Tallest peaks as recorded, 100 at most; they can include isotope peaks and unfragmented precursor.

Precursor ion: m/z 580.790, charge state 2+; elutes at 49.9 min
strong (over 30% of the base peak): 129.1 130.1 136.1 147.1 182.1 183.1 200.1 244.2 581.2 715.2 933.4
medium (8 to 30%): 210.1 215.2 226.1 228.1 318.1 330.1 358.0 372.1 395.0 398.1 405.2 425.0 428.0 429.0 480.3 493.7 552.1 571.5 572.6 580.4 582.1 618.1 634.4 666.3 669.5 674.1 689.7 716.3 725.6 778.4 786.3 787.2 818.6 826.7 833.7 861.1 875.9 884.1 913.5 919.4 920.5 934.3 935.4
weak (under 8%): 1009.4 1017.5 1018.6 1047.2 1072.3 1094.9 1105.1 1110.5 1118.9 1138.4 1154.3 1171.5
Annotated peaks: 129.1 y_1-H2O, 136.1 immonium Y, 200.1 a_2, 933.4 y_8, 147.1 y_1, 715.2 y_6, 358.0 b_3-NH3 or y_6++, 786.3 y_7, 405.2 y_4, 210.1 b_2-H2O, 934.3 y_8 M+1, 552.1 y_5, 429.0 b_4-NH3, 228.1 b_2, 318.1 y_3, 787.2 y_7 M+1, 716.3 y_6 M+1
Suggested sequence: QVFAYFSGNK 0.99
Formula: C55H77N13O15; Calculated monoisotopic mass: 1159.5662 Da; Share of listed intensity explained: 43%; Protein: Thioredoxin domain-containing protein 17 (txndc17.S, Q3KPS0); Species: Xenopus laevis; Precursor neutral mass: 1159.565 Da; Residues whose order the peaks leave open: Q1-V2, G8-N9

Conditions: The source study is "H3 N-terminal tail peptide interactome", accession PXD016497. Sampled organism(s): Xenopus laevis. Recorded for this sample: material: egg extract; extract: biotinylated H3.3 N-terminal tail peptide pull-down, streptavidin beads. Proteins were digested with trypsin. Peptides were fragmented with HCD and the spectra were recorded on Orbitrap Fusion. Fragment m/z values are accurate only to about 0.5.